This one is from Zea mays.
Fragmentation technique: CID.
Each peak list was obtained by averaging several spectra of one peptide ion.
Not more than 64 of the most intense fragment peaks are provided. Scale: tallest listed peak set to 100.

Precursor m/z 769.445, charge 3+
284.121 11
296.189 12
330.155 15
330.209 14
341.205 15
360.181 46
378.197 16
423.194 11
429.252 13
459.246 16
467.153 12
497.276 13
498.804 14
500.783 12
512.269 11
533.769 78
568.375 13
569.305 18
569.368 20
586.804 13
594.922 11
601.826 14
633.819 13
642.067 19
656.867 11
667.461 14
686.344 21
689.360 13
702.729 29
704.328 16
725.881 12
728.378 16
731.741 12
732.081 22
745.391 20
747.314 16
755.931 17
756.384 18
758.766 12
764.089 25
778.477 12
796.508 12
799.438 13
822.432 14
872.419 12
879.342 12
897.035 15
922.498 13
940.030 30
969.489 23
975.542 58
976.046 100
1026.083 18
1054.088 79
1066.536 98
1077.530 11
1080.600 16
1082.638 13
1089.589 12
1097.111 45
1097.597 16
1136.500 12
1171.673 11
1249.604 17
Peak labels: y18^2 M+1 = 976.046, y18^2 = 975.542, y21^2 = 1097.111, y17^2 = 940.030, y20^3 = 702.729, y21^3 M+1 = 732.081, b11^2 = 569.305, b15^2 = 756.384, b21^2 = 1080.600, y21^2 M+1 = 1097.597, y6 = 667.461, b8 = 799.438, y5 = 568.375, y10 = 1082.638, b6-H2O = 497.276, y21^3 = 731.741, y7-NH3 = 778.477
Plausible peptides:
* LSGVASQRPQLSSTVQVPKPVK, very likely
Modifications: none
Molecular formula: C101H176N30O31
Residues the ladder does not order: G3-V4, S6-R8, P9-L11, S13-V15, P18-V21